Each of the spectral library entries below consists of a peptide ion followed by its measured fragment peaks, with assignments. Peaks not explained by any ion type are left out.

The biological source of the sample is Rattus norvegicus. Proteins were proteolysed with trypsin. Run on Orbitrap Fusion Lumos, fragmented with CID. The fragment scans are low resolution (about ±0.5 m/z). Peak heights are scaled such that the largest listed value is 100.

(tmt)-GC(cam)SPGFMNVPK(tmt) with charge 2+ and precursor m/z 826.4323
1179.59  100 b9;
473.33  98 y2;
817.67  58 p-H2O 2+;
1080.55  39 b8;
1118.66  36 y8;
534.28  26 b3;
1151.59  18 a9;
1180.48  15 b9 isotope;
506.26  13 a3;
807.44  12 a6;
376.33  12 y1;
447.19  10 b2;
966.45  10 b7;
686.39  10 y4;
1205.64  9 y9;
572.35  8 y3;
688.30  7 b5;
938.49  6 a7;
1119.62  6 y8 isotope
Certainty: highly likely